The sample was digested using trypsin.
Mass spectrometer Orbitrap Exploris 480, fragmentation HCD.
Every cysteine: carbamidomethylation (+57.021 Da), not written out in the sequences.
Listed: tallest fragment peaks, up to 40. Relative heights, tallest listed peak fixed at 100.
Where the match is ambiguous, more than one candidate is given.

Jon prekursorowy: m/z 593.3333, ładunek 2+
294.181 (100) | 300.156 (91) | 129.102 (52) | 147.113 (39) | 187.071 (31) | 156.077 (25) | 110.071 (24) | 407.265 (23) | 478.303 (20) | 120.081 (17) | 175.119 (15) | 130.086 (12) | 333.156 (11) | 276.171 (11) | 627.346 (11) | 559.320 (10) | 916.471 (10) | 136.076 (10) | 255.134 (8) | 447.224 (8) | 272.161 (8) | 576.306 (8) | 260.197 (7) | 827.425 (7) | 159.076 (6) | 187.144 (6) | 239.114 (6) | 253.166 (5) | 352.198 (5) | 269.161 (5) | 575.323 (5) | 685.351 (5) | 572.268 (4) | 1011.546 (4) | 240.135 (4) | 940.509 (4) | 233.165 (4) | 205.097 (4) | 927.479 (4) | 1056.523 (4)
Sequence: LREIDEAIAR, 90%
Modifications: none | Monoisotopic mass: 1184.6513 Da | Precursor mass error: +0.6 ppm | Share of listed intensity explained: 11% | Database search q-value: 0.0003 | Measured neutral mass: 1184.652 Da
Ions assigned: y(1) at 175.119, b(2)-17 at 253.166, y(5) at 559.320, b(5) at 627.346, b(7) at 827.425, y(8) at 916.471, b(8) at 940.509, b(9) at 1011.546